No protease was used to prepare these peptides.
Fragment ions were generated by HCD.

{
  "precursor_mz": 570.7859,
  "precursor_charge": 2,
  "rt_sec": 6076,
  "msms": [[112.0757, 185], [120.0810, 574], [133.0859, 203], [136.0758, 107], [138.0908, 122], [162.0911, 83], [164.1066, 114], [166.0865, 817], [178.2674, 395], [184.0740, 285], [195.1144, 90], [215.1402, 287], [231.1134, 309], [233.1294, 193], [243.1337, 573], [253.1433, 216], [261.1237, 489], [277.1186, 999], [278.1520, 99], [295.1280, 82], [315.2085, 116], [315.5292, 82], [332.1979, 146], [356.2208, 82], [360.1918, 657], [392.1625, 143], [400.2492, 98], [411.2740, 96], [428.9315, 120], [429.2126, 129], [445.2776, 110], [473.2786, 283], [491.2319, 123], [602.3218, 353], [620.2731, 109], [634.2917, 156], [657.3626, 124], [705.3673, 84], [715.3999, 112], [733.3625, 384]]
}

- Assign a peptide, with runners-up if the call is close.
  IEMPYVIEF
Reliability: very high

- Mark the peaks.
  y1 +F: 166.09
y2 +E: 295.13
b2 +IE: 243.13
b5 +MPY: 634.29
b6 +V: 733.36
y2-H2O: 277.12
a2: 215.14
a6: 705.37
PY-CO internal: 233.13
PY internal: 261.12
PYV internal: 360.19
MPY internal: 392.16
PYVI internal: 473.28
MPYV internal: 491.23
PYVIE internal: 602.32
imm. F: 120.08
imm. Y: 136.08

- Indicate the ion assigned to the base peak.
  At m/z 277.1186 the ion is y2-H2O, which denotes the last 2 residues (EF), charge 1+ after loss of water.